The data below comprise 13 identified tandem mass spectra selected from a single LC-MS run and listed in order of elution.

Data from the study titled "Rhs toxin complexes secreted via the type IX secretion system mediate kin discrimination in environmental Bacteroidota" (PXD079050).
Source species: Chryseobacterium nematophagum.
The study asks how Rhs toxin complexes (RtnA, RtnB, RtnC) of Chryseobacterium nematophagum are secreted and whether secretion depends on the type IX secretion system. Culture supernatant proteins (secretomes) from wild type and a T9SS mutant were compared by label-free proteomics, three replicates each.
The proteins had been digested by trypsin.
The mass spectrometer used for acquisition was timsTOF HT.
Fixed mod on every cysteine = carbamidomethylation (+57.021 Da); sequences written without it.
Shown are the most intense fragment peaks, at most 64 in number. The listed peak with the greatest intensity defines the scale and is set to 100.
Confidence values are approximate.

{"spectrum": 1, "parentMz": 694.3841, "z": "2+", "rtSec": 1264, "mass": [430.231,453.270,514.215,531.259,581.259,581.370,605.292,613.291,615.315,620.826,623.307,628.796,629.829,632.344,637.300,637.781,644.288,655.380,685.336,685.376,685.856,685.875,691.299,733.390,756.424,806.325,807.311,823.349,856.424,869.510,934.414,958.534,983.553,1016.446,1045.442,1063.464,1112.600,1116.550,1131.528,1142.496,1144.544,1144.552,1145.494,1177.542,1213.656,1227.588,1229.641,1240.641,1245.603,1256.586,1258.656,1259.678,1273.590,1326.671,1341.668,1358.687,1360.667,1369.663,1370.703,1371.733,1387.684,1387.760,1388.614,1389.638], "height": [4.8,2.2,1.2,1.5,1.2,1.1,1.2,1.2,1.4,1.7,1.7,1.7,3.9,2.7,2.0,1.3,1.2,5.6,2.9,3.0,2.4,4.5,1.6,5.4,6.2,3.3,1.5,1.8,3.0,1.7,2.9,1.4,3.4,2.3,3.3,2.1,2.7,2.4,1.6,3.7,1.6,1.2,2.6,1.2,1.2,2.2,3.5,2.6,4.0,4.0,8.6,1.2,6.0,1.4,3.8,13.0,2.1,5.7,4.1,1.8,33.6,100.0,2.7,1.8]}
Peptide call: KFENITPKPDAK
Confidence in the match: 90%
Close rivals: none
Modifications: none
Calculated mass: 1386.7507 Da
From protein: DUF4254 domain-containing protein (D1631_00950, A0A3M7TEH5)
Location: 96-107
Order taken from the database: P7-K8, P9-K12
Identified fragments:
y4	430.231
y6	655.380
y7	756.424
y8	869.510
y9	983.553
y10	1112.600
y11	1259.678
b5	632.344
b6	733.390
b8	958.534
b5-NH3	615.315
parent-H2O 2+	685.376
parent-NH3 2+	685.875
parent	1387.760

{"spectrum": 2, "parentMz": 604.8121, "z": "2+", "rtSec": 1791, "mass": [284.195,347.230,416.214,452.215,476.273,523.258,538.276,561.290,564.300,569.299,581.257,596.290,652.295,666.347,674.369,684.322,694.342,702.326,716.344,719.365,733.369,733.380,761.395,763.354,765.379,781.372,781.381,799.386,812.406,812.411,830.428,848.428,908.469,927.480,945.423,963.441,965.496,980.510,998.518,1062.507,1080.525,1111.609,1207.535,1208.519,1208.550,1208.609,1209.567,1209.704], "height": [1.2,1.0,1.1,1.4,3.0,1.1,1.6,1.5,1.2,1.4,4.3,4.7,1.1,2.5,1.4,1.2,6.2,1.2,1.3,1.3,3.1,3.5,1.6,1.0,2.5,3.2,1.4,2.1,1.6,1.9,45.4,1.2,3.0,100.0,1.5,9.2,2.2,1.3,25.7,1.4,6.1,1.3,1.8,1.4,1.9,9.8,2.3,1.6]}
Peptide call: KDGFSLAEDVK
Confidence in the match: 90%
Close rivals: none
Modifications: none
Calculated mass: 1207.6085 Da
From protein: DNA-binding response regulator (D1631_02335, A0A3M7LH95)
Location: 59-69
Order taken from the database: none
Identified fragments:
y5	561.290
y6	674.369
y7	761.395
y8	908.469
y9	965.496
y10	1080.525
b7	719.365
b8	848.428
b9	963.441
b10	1062.507
b9-H2O	945.423
parent-NH3 2+	596.290
parent	1208.609

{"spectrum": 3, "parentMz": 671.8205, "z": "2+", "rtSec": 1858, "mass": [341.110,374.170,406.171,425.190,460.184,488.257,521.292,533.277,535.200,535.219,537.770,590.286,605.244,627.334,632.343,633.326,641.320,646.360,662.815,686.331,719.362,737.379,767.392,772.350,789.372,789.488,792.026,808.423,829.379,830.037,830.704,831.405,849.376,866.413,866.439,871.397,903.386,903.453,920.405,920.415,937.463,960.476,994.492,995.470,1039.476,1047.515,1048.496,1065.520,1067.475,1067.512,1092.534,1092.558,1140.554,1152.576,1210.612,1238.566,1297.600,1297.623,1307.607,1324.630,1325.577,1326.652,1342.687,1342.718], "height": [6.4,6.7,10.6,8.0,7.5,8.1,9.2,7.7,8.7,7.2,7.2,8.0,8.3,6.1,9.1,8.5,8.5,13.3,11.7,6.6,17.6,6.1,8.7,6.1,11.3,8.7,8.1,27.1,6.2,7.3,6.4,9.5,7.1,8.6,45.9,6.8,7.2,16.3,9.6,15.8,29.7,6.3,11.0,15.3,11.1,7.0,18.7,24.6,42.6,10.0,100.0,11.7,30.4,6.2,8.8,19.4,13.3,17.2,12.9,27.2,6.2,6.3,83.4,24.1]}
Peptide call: YSPEFSAEASVR
Confidence in the match: 99%
Close rivals: none
Modifications: none
Calculated mass: 1341.6201 Da
Order taken from the database: A7-R12
Identified fragments:
y6	632.343
y7	719.362
y8	866.439
y9	995.470
y10	1092.534
y11 2+	590.286
y10-H2O 2+	537.770
parent-H2O 2+	662.815
PEF internal	374.170

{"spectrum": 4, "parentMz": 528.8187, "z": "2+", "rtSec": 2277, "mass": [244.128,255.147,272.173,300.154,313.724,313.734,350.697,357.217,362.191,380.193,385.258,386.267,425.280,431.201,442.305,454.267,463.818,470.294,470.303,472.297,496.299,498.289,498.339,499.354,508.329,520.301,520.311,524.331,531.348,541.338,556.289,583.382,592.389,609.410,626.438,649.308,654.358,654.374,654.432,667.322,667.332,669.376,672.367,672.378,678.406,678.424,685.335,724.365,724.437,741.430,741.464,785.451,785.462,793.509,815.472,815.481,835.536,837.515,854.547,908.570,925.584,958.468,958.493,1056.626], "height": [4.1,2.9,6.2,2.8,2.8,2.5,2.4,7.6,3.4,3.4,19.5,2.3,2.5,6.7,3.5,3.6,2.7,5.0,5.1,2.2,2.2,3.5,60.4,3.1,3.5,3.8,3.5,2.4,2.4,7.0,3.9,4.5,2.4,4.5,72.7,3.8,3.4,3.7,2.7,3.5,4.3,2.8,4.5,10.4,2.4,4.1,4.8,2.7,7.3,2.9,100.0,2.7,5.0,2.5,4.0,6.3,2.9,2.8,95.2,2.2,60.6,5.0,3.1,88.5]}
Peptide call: MALDKILPR
Confidence in the match: 99%
Close rivals: none
Modifications: none
Calculated mass: 1055.6161 Da
From protein: 5'-nucleotidase SurE (surE, A0A3M7TED2)
Location: 80-88
Order taken from the database: P8-R9
Identified fragments:
y2	272.173
y3	385.258
y4	498.339
y5	626.438
y5 2+	313.724
y6	741.464
y7	854.547
y8	925.584
b4	431.201
b6	672.378
b7	785.462
y2-NH3	255.147
y5-NH3	609.410
y6-NH3	724.437
y7-NH3	837.515
parent-NH3 2+	520.301
parent	1056.626
DK internal	244.128
ALD internal	300.154
LDK internal	357.217

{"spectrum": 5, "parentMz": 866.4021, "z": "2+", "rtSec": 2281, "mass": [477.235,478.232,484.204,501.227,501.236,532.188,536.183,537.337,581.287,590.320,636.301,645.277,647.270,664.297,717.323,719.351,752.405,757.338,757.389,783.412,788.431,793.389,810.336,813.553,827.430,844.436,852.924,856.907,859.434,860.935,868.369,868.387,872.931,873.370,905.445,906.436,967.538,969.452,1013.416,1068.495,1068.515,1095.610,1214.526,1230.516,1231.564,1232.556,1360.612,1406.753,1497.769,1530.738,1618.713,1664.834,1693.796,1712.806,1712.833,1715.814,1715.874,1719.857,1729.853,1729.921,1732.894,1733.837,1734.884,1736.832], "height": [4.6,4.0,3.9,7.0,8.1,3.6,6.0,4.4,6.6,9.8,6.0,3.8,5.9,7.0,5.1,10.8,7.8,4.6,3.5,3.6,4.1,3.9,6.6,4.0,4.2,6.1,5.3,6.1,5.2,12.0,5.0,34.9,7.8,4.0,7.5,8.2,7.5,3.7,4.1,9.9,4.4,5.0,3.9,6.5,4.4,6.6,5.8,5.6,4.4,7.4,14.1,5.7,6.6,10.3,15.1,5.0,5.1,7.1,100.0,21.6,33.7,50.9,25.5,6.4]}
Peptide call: ISGNEYYWEIENSK
Confidence in the match: 99%
Close rivals: none
Modifications: none
Calculated mass: 1730.7788 Da
From protein: Uncharacterized protein (D1632_09860, A0A3M7LCE5)
Location: 75-88
Order taken from the database: S2-N4, E11-K14
Identified fragments:
y4	477.235
y5	590.320
y6	719.351
y7	905.445
y8	1068.495
y9	1231.564
y10	1360.612
y13	1618.713
b5	501.227
b6	664.297
b8	1013.416
y9-NH3	1214.526
y12-H2O 2+	757.338
b5-NH3	484.204
b6-NH3	647.270
b7-NH3	810.336
a6	636.301

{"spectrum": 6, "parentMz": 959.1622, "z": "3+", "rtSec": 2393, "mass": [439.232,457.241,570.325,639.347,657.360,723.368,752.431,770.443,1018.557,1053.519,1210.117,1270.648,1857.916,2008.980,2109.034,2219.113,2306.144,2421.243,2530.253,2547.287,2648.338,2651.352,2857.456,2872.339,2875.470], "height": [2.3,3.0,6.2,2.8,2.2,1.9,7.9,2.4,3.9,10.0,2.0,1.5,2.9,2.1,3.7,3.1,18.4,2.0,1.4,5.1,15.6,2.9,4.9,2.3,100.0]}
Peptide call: NITQISIPGTHDSGALHDPVVGPSYTAK
Confidence in the match: 90%
Close rivals: none
Modifications: none
Calculated mass: 2874.4512 Da
Order taken from the database: N1-I2, G9-L16, H17-D18, P19-V21, G22-K28
Identified fragments:
y7	723.368
y10	1018.557
y12	1270.648
y20	2008.980
y21 2+	1053.519
y22	2219.113
y23	2306.144
y24 2+	1210.117
y25	2547.287
y26	2648.338
b4	457.241
b5	570.325
b6	657.360
b7	770.443
b18	1857.916
y25-NH3	2530.253
b4-H2O	439.232
b6-H2O	639.347
b7-H2O	752.431
parent	2875.470

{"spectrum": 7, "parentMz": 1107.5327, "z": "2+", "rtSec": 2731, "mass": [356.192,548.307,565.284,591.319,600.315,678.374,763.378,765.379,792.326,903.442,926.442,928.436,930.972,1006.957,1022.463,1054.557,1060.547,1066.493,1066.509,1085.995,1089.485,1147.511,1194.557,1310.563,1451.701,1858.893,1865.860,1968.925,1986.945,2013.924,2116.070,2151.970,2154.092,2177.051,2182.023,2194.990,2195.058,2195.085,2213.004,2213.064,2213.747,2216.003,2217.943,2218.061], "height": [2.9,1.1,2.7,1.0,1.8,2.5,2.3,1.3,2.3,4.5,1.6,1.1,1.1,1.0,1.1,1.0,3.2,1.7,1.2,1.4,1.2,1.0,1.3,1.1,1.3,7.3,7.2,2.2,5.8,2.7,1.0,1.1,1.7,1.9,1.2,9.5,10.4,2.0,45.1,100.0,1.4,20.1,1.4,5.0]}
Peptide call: INQPFYYNNPDGLLSTETK
Confidence in the match: 90%
Close rivals: none
Modifications: none
Calculated mass: 2213.0641 Da
From protein: Gliding motility protein GldN (gldN, A0A3M7LAE5)
Location: 79-97
Order taken from the database: I1-N2, P4-F5, P10-L13, S15-K19
Identified fragments:
y5	565.284
y6	678.374
y10	1060.547
y13	1451.701
y16	1858.893
y17	1986.945
b3	356.192
b5	600.315
b6	763.378
b7	926.442
y17-H2O	1968.925
b8-H2O	1022.463
Likely interfering peptide: AEFPESMLNQYPEESINSK (2+, m/z 1107.01): y5 548.307, b7 792.326, y8 903.442, y9 1066.509, b10 1147.511, y10 1194.557, y16 1865.860

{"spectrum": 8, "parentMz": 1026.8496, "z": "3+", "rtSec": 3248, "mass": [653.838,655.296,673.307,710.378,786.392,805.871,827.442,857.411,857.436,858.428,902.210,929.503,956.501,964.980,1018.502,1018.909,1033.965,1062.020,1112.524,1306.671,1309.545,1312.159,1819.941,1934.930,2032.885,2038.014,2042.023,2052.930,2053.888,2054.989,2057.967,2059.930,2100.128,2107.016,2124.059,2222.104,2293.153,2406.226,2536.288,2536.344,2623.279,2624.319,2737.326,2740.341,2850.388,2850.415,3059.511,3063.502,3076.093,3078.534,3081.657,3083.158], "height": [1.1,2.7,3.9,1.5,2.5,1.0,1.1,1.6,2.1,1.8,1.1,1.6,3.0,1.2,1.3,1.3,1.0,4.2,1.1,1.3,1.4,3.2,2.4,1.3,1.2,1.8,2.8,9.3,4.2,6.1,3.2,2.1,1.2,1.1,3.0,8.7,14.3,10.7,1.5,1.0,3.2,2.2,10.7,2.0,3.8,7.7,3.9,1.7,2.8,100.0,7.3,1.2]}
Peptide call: DIIDSELAVSTDDGNKVFDNINSALKER
Confidence in the match: 90%
Close rivals: none
Modifications: none
Calculated mass: 3077.5153 Da
From protein: DUF4325 domain-containing protein (D1632_00180, A0A3M7LGL7)
Location: 14-41
Order taken from the database: D1-I2, D4-E6, D13-V17, F18-R28
Identified fragments:
y11	1306.671
y11 2+	653.838
y16	1819.941
y17	1934.930
y18 2+	1018.502
y19 2+	1062.020
y20	2222.104
y21	2293.153
y22	2406.226
y25	2737.326
y26	2850.415
b6	673.307
b7	786.392
b8	857.436
b9	956.501
b6-H2O	655.296
parent	3078.534

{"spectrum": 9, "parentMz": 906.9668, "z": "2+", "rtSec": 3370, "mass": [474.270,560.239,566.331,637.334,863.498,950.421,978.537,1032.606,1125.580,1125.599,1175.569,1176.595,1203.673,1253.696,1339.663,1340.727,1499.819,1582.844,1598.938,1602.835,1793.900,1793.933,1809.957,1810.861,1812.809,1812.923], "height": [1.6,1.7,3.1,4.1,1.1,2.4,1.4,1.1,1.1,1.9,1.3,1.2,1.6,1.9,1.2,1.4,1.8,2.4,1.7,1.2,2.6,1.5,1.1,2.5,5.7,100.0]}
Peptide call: (-17.03)-QVDFSKFDLIYAGAQK
Confidence in the match: 90%
Close rivals: none
Modifications: cyclisation to pyroglutamate on the N-terminus
Calculated mass: 1811.9094 Da
From protein: Phosphoserine aminotransferase (serC, A0A3M7LCU4)
Location: 178-193
Order taken from the database: Q1-V2, D3-F4, A12-K16
Identified fragments:
y5	474.270
y6	637.334
y8	863.498
y9	978.537
y10	1125.599
y11	1253.696
y12	1340.727
y14	1602.835
b5	560.239
b8	950.421
b10	1176.595
b11	1339.663
parent	1812.923

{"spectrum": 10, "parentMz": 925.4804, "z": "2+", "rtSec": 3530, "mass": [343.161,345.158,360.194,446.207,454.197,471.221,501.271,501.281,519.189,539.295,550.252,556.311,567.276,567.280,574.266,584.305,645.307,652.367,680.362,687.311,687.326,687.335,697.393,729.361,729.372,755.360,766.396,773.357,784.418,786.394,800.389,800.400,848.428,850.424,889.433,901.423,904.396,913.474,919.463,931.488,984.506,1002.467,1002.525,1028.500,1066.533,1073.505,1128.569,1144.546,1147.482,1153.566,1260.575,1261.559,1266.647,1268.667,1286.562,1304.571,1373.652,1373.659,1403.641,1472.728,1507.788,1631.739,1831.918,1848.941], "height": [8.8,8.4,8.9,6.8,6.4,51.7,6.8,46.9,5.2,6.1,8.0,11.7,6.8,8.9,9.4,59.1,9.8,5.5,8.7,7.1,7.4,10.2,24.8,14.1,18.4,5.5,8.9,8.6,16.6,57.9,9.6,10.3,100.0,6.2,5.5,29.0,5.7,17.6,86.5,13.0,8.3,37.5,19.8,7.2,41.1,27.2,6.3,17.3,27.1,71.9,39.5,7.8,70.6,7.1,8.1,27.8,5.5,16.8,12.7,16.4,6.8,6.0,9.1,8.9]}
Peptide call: DLNQILSFAPDNIYAR
Confidence in the match: 90%
Close rivals: none
Modifications: none
Calculated mass: 1848.9370 Da
Order taken from the database: D1-N3, P10-R16
Identified fragments:
y7	848.428
y8	919.463
y9	1066.533
y10	1153.566
y11	1266.647
y13	1507.788
b3	343.161
b4	471.221
b5	584.305
b6	697.393
b7	784.418
b8	931.488
b9	1002.525
b4-NH3	454.197
b5-NH3	567.276
b6-NH3	680.362
b8-H2O	913.474
b9-H2O	984.506
a5	556.311
Likely interfering peptide: NMVTGAAQMDGAILVCAATDGPMPQTR (3+, m/z 926.10): b3 345.158, b4 446.207, y4 501.281, b6 574.266, y6 729.372, b8 773.357, y7 786.394, y8 901.423, b9 904.396, y9 1002.467, y10 1073.505, y11 1144.546, b12 1147.482, b13 1260.575, y12 1304.571, b14 1373.652, y13 1403.641, b15 1472.728

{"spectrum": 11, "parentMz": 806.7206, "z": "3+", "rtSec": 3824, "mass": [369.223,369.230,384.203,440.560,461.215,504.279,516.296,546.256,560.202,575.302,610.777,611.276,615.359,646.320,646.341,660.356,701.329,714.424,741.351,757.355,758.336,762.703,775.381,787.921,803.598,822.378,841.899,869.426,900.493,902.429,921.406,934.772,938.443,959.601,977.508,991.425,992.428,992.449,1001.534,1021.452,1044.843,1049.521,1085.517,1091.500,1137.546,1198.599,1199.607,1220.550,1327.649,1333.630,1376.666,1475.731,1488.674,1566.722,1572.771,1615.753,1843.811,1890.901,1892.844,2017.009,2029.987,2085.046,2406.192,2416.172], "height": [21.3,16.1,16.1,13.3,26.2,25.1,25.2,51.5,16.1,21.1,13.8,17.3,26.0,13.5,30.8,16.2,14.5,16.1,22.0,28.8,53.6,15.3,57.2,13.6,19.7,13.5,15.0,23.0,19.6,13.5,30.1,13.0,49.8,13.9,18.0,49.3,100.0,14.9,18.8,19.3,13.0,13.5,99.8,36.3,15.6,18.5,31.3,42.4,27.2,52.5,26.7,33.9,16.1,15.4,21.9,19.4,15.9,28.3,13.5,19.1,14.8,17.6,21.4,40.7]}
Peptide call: TPAGGGTTDYAVEIFYEAIEEGK
Confidence in the match: 90%
Close rivals: none
Modifications: none
Calculated mass: 2417.1275 Da
Order taken from the database: T1-D9, I19-K23
Identified fragments:
y5	575.302
y6	646.341
y7	775.381
y8	938.443
y9	1085.517
y10	1198.599
y11	1327.649
b9	758.336
b10	921.406
b11	992.428
b12	1091.500
b13	1220.550
b14	1333.630
b18	1843.811
y8-NH3 2+	461.215

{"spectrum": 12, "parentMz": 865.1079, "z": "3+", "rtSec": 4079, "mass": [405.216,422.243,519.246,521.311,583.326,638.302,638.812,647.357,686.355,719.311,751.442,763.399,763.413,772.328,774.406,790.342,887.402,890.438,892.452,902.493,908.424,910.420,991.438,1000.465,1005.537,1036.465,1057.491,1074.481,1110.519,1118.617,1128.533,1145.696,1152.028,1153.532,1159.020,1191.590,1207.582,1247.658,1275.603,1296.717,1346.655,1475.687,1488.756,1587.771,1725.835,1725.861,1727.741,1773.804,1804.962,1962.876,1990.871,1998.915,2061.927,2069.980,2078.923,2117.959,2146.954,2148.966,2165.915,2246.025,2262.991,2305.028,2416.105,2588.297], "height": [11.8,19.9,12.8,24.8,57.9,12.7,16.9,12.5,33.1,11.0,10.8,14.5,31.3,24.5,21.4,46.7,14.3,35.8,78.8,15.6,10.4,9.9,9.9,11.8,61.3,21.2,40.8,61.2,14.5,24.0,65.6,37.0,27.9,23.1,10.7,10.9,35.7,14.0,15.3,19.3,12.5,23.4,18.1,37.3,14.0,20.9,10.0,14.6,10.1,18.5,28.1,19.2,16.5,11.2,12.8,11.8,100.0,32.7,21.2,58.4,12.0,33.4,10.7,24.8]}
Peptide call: TLEGGCTAPIGAFAEIIENQVQFK
Confidence in the match: 99%
Close rivals: none
Modifications: only the fixed ones
Calculated mass: 2592.2894 Da
From protein: Porphobilinogen deaminase (hemC, A0A3M7LFG6)
Location: 229-252
Order taken from the database: T1-T7, N19-Q20, Q22-K24
Identified fragments:
y3	422.243
y4	521.311
y6	763.413
y7	892.452
y8	1005.537
y9	1118.617
y10	1247.658
y16 2+	902.493
b7	719.311
b8	790.342
b9	887.402
b10	1000.465
b11	1057.491
b12	1128.533
b13	1275.603
b14	1346.655
b15	1475.687
y3-NH3	405.216
b8-H2O	772.328
b12-H2O	1110.519

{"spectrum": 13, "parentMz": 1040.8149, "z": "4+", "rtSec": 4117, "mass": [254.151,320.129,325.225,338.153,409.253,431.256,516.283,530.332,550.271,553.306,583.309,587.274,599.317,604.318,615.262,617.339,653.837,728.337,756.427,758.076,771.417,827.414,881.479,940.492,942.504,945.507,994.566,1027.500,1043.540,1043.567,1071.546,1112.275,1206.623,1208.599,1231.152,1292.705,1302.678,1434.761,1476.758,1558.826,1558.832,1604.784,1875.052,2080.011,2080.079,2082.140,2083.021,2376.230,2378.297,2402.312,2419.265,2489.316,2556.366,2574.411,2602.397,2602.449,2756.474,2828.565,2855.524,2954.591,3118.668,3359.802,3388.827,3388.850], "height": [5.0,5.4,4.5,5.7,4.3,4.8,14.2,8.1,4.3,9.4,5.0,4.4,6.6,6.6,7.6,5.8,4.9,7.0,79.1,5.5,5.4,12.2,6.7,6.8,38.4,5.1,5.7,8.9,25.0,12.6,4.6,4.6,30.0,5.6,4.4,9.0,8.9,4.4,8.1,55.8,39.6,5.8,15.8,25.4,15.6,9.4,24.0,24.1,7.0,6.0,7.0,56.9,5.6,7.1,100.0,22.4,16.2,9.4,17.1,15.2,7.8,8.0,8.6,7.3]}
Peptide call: AEEEGVLVAEILAGQKPHINYNLIPGVVYTWPEVAGVGK
Confidence in the match: 90%
Close rivals: none
Modifications: none
Calculated mass: 4159.1994 Da
From protein: Dihydrolipoyl dehydrogenase (lpdA, A0A3M7TIV1)
Location: 324-362
Order taken from the database: A1-V6, A9-E10, I11-N22, P25-G26, P32-E33, A35-K39
Identified fragments:
y5	431.256
y6	530.332
y8	756.427
y9	942.504
y10	1043.540
y11	1206.623
y15	1558.826
b6	615.262
b7	728.337
b8	827.414
b10	1027.500
b22	2376.230
b23	2489.316
b24	2602.397
b26	2756.474
b27	2855.524
b28	2954.591
y15-NH3 2+	771.417
y29-NH3 2+	1558.832
b24-H2O 2+	1292.705
PGV internal	254.151
PGVVY internal	516.283